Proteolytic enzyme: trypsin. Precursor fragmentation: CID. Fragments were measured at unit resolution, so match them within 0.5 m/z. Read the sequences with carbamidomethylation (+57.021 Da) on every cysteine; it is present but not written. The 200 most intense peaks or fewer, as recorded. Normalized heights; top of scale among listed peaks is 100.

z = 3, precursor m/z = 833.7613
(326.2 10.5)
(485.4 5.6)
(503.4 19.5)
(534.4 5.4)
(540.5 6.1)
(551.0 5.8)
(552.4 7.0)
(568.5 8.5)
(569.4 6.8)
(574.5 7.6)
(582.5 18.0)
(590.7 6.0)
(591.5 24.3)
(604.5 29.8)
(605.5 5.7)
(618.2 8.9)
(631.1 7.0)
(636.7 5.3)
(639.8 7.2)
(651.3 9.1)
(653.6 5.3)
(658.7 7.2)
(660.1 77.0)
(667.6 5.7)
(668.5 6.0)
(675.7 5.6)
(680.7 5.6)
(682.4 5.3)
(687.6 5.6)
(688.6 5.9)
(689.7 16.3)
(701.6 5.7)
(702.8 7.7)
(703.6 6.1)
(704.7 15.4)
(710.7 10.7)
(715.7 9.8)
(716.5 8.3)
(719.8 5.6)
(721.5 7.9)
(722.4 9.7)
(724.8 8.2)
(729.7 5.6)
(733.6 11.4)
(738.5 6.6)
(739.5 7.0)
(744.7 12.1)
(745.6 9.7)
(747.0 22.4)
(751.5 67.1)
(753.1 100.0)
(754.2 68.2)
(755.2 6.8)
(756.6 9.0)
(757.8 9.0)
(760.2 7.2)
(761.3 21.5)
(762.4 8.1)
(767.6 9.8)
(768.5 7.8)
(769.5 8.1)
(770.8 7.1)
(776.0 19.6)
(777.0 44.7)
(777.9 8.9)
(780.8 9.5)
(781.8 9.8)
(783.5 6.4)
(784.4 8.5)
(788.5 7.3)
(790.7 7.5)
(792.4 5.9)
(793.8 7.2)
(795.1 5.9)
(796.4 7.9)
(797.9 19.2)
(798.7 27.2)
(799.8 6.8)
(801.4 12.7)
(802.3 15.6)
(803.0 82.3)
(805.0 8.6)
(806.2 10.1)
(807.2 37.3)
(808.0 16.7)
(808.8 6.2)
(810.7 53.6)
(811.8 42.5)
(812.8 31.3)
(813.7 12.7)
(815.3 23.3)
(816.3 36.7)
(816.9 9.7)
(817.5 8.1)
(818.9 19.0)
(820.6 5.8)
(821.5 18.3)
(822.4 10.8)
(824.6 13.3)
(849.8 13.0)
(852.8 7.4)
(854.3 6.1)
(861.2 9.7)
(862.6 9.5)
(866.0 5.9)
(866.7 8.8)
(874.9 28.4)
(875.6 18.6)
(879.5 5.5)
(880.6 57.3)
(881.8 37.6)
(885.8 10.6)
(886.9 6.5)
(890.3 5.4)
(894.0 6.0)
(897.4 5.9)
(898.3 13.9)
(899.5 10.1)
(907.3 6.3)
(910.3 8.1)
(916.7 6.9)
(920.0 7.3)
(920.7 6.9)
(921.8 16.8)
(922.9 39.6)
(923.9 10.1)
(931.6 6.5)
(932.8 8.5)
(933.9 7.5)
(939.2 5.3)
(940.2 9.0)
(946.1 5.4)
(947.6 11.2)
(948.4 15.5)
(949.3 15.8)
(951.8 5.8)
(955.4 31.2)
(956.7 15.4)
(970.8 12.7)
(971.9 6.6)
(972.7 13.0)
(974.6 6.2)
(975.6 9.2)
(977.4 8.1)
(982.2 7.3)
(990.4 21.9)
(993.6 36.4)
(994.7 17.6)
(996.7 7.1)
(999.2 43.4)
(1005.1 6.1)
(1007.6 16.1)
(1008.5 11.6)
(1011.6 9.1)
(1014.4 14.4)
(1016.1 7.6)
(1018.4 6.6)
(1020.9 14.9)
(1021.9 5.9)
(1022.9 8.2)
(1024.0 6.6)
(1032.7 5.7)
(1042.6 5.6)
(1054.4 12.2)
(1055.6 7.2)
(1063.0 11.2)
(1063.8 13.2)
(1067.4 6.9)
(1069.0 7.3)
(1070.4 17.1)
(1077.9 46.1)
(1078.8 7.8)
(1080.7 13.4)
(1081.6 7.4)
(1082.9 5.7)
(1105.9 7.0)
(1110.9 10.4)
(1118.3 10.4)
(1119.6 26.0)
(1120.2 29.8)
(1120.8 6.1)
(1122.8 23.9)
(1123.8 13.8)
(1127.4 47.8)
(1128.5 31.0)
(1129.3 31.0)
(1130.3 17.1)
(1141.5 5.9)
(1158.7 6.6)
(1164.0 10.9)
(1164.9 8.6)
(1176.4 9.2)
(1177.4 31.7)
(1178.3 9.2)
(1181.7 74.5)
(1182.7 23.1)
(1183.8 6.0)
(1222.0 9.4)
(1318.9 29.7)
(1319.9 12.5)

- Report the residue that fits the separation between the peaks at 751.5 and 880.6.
  The distance between the peaks is 129.1, which fits the residue mass of glutamate (E), 129.0.

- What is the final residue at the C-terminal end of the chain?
  Residue: lysine (K).

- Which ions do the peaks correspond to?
  503.4 → y4
604.5 → y5
751.5 → y6
880.6 → y7
993.6 → y8
1122.8 → y9
660.1 → y11 2+
710.7 → y12 2+
955.4 → y16 2+
1020.9 → y17 2+
1077.9 → y18 2+
1127.4 → y19 2+
738.5 → b6
1181.7 → b10
689.7 → b12 2+
810.7 → b14 2+
999.2 → b17 2+
1177.4 → b20 2+
485.4 → y4-H2O
862.6 → y7-H2O
975.6 → y8-H2O
721.5 → b6-NH3
591.5 → b5 or b10 2+
605.5 → y5 isotope
994.7 → y8 isotope
1123.8 → y9 isotope
1182.7 → b10 isotope

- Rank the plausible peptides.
  VFVNMFGRETPVELEFTQIDK
Posterior probability: 99%

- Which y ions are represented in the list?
  y4, y5, y6, y7, y8, y9, y11, y12, y16, y17, y18 and y19.

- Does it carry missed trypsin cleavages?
  The chain stayed uncut after R8, which makes 1.

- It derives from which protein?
  Transcription termination/antitermination protein NusG (nusG, Q06795), residues 156 to 176.

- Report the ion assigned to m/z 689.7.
  m/z 689.7 is assigned as b12 2+, that is, the first 12 residues (VFVNMFGRETPV), charge 2+.